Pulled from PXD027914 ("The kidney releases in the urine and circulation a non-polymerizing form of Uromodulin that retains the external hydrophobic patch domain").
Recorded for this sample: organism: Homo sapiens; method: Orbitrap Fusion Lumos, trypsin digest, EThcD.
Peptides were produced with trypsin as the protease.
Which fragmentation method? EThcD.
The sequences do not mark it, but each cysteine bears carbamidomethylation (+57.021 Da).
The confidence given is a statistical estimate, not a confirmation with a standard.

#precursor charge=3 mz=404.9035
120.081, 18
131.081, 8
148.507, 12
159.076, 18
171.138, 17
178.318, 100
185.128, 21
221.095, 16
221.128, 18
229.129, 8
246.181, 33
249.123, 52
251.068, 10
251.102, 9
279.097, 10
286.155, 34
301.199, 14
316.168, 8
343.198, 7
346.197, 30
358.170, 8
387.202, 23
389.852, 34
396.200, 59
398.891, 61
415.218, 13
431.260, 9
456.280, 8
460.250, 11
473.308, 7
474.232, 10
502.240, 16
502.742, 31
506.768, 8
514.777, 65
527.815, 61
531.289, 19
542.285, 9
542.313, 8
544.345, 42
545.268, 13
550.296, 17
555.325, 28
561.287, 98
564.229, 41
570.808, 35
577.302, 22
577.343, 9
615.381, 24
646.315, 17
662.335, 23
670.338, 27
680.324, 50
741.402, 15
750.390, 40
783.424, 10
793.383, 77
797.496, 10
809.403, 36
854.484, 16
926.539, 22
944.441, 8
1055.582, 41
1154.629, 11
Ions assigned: 527.82 (y10++) | 741.40 (z7+) | 854.48 (z8+ +L) | 555.33 (z11++ +AAL) | 159.08 (b2+ +SA) | 343.20 (b4+ +AL) | 456.28 (b5+ +L) | 473.31 (c5+) | 544.35 (c6+ +A) | 615.38 (c7+ +A) | 542.31 (c11++) | 131.08 (a2+)
Suggested sequence: SAALLAAKDPQK
P(correct): 90%
Other candidates: none found
Elemental formula: C53H93N15O17; Calculated monoisotopic mass: 1211.6874 Da; Precursor mass error: +1.1 ppm; Cleavages seen: 7 of 11; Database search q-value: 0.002; Residues the ladder does not order: A3-L4, K8-Q11